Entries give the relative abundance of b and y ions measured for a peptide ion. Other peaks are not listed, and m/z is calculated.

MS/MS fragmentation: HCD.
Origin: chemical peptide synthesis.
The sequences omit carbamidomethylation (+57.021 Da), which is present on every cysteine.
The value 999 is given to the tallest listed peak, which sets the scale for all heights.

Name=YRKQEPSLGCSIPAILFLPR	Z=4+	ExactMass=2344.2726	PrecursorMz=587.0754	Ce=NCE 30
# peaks
- 175.1190(44) y1
- 266.6657(22) y4^2
- 272.1717(177) y2
- 323.2078(87) y5^2
- 379.7498(21) y6^2
- 385.2558(295) y3
- 407.2011(28) b10^3
- 463.7947(261) y8^2
- 501.7720(31) b8^2
- 530.2827(75) b9^2
- 532.3242(999) y4
- 610.2980(110) b10^2
- 645.4083(620) y5
- 653.8141(394) b11^2
- 710.3561(594) b12^2
- 758.4923(202) y6
- 758.8824(37) b13^2
- 794.4011(742) b14^2
- 829.5294(102) y7
- 850.9431(291) b15^2
- 907.4851(55) b16^2
- 926.5822(403) y8
- 1002.5367(26) b8
- 1059.5582(23) b9

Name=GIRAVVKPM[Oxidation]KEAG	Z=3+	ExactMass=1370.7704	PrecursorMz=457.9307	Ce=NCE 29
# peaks
- 147.0764(162) y2
- 171.1128(17) b2
- 249.1634(41) b5^2
- 298.6976(17) b6^2
- 324.6547(541) y6^2
- 327.2139(40) b3
- 362.7451(28) b7^2
- 388.7022(78) y7^2
- 398.2510(40) b4
- 404.2140(105) y4
- 411.2714(55) b8^2
- 438.2364(73) y8^2
- 484.7891(28) b9^2
- 497.3195(372) b5
- 523.2892(36) y10^2
- 548.8366(146) b10^2
- 551.2494(40) y5
- 596.3879(999) b6
- 601.3397(11) y11^2
- 613.3579(124) b11^2
- 648.3021(509) y6
- 648.8765(36) b12^2
- 724.4828(399) b7
- 776.3971(40) y7

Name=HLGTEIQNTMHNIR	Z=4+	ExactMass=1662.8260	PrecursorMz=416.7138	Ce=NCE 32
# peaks
- 175.1190(493) y1
- 251.1503(705) b2
- 270.1561(288) y4^2
- 288.2030(246) y2
- 308.1717(107) b3
- 335.6763(88) y5^2
- 386.2001(142) y6^2
- 402.2459(493) y3
- 409.2194(309) b4
- 443.2216(190) y7^2
- 507.2509(109) y8^2
- 538.2620(999) b5
- 539.3049(806) y4
- 563.7929(40) y9^2
- 651.3461(92) b6
- 670.3453(387) y5
- 771.3930(261) y6
- 885.4360(154) y7

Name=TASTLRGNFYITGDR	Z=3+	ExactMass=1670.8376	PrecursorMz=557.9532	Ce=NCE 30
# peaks
- 173.0921(255) b2
- 175.1190(174) y1
- 347.1674(88) y3
- 448.2150(371) y4
- 474.7485(14) b9^2
- 561.2991(354) y5
- 656.3439(166) y11^2
- 706.8677(140) y12^2
- 724.3624(119) y6
- 750.3837(999) y13^2
- 785.9023(151) y14^2
- 801.4213(67) b8
- 948.4897(91) b9
- 1042.4952(17) y9
- 1111.5531(83) b10

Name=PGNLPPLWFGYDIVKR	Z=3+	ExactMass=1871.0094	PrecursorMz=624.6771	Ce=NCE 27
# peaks
- 155.0815(79) b2
- 175.1190(88) y1
- 269.1244(235) b3
- 382.2085(268) b4
- 397.2320(34) y6^2
- 425.7427(87) y7^2
- 479.2613(96) b5
- 499.2769(122) y8^2
- 515.3664(34) y4
- 592.3166(101) y9^2
- 630.3933(93) y5
- 689.3981(233) b7
- 697.3850(63) y11^2
- 745.9114(999) y12^2
- 793.4567(99) y6
- 802.4534(92) y13^2
- 850.4781(277) y7
- 859.4749(98) y14^2
- 875.4774(127) b8
- 887.9856(154) y15^2
- 997.5466(198) y8
- 1183.6259(55) y9

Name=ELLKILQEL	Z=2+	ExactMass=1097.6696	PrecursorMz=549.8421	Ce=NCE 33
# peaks
- 132.1019(497) y1
- 243.1339(999) b2
- 261.1445(68) y2
- 356.2180(63) b3
- 389.2031(67) y3
- 484.3130(40) b4
- 502.2871(30) y4
- 597.3970(165) b5
- 615.3712(17) y5
- 710.4811(129) b6
- 743.4662(157) y6
- 838.5397(112) b7
- 856.5502(191) y7
- 967.5823(50) b8

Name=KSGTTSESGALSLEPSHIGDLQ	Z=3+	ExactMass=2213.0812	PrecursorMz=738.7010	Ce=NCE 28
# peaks
- 147.0764(840) y1
- 260.1605(134) y2
- 433.7220(172) y8^2
- 453.7118(104) b10^2
- 510.2538(71) b11^2
- 553.7698(115) b12^2
- 674.8332(96) b14^2
- 835.3792(103) b9
- 835.4050(103) b17^2
- 866.4366(999) y8
- 906.4163(425) b10
- 977.9713(218) b20^2
- 995.4792(282) y9
- 1019.5004(225) b11
- 1034.5133(180) b21^2
- 1106.5323(111) b12
- 1108.5634(126) y10
- 1195.5953(129) y11

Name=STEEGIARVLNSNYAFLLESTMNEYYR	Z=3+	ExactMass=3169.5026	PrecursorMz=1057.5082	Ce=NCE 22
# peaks
- 175.1190(300) y1
- 189.0870(18) b2
- 318.1296(18) b3
- 338.1823(511) y2
- 447.1722(43) b4
- 501.2456(442) y3
- 504.1936(17) b5
- 532.2293(21) y8^2
- 585.8093(10) b11^2
- 596.7506(14) y9^2
- 617.2777(42) b6
- 630.2882(237) y4
- 653.2926(99) y10^2
- 686.3468(90) b13^2
- 688.3148(26) b7
- 709.8347(70) y11^2
- 744.3311(745) y5
- 767.8784(315) b14^2
- 783.3689(98) y12^2
- 803.3970(471) b15^2
- 818.8875(29) y13^2
- 844.4159(61) b8
- 875.3716(656) y6
- 876.9312(745) b16^2
- 933.4733(693) b17^2
- 943.4843(93) b9
- 976.4193(577) y7
- 990.0153(386) b18^2
- 1054.5366(346) b19^2
- 1056.5684(243) b10
- 1063.4513(999) y8
- 1098.0526(83) b20^2
- 1148.5764(21) b21^2
- 1170.6113(116) b11
- 1192.4939(948) y9
- 1257.6433(50) b12
- 1305.5780(574) y10
- 1335.6394(54) b24^2
- 1371.6863(56) b13
- 1418.6620(259) y11
- 1534.7496(53) b14
- 1565.7305(122) y12
- 1605.7867(109) b15
- 1636.7676(46) y13
- 1752.8551(49) b16
- 1865.9392(24) b17

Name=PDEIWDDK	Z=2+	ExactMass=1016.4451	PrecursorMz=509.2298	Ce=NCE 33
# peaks
- 147.1128(846) y1
- 213.0870(634) b2
- 262.1397(999) y2
- 342.1296(814) b3
- 377.1667(349) y3
- 455.2137(310) b4
- 563.2460(568) y4
- 676.3301(351) y5
- 756.3199(165) b6
- 805.3727(321) y6
- 920.3996(651) y7

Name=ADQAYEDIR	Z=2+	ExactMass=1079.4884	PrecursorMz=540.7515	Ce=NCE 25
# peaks
- 175.1190(97) y1
- 187.0713(235) b2
- 288.2030(442) y2
- 315.1299(453) b3
- 348.1716(68) y5^2
- 383.6901(3) y6^2
- 386.1670(275) b4
- 403.2299(183) y3
- 447.7194(234) y7^2
- 505.2329(73) y8^2
- 532.2725(426) y4
- 549.2303(57) b5
- 678.2729(15) b6
- 695.3359(999) y5
- 766.3730(891) y6
- 793.2999(23) b7
- 894.4316(173) y7
- 906.3840(7) b8
- 1009.4585(21) y8

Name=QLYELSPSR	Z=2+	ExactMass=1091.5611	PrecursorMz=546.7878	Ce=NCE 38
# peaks
- 175.1190(198) y1
- 223.6215(8) y4^2
- 242.1499(97) b2
- 262.1510(23) y2
- 359.2037(265) y3
- 405.2133(40) b3
- 446.2358(566) y4
- 559.3198(720) y5
- 688.3624(538) y6
- 851.4258(999) y7
- 964.5098(103) y8

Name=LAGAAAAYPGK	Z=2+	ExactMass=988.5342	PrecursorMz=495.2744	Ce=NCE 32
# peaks
- 147.1128(93) y1
- 185.1284(472) b2
- 204.1343(64) y2
- 242.1499(298) b3
- 301.1870(999) y3
- 303.6659(7) y6^2
- 313.1870(94) b4
- 374.7030(8) y8^2
- 384.2242(38) b5
- 438.7323(5) y10^2
- 455.2613(26) b6
- 464.2504(205) y4
- 526.2984(13) b7
- 535.2875(135) y5
- 606.3246(222) y6
- 677.3617(261) y7
- 689.3617(7) b8
- 748.3988(53) y8
- 805.4203(511) y9
- 876.4574(213) y10